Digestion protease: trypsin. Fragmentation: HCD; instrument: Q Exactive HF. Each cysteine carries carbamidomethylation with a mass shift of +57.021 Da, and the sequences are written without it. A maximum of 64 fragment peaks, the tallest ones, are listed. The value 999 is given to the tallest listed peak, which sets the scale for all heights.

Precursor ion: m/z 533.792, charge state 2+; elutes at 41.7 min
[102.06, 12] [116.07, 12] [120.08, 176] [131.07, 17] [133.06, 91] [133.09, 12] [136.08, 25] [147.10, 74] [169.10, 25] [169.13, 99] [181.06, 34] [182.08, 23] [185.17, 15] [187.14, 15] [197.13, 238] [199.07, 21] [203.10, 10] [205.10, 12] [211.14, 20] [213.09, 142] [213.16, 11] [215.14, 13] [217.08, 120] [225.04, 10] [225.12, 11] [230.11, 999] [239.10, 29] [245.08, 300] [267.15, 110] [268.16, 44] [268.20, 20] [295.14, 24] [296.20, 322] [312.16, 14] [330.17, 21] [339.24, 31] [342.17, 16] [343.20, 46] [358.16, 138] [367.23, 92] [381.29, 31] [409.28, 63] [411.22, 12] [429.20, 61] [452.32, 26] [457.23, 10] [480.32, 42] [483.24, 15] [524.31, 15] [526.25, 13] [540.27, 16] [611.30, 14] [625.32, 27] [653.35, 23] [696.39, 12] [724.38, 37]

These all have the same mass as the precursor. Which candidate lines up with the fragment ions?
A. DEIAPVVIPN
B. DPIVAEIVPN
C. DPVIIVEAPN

A - DEIAPVVIPN. Compare the matched b and y ions: 9 for A, 4 for B and 4 for C.

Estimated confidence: secure
Identified fragments: y2+ = 230.11; int(PVV) = 296.20; b2+ = 245.08; int(PV) = 197.13; y2-NH3+ = 213.09; b3+ = 358.16; a2+ = 217.08; int(PV-CO) = 169.13; int(APVV) = 367.23; y1+ = 133.06; int(PVVI) = 409.28; b4+ = 429.20; y3+ = 343.20; int(APV) = 268.16; b7+ = 724.38; b6+ = 625.32; int(AP) = 169.10; a3+ = 330.17; int(IP) = 211.14; int(VI-CO) = 185.17; y5-NH3+ = 524.31; b5+ = 526.25; a7+ = 696.39; int(EIAP) = 411.22; imm. E = 102.06; int(VI) = 213.16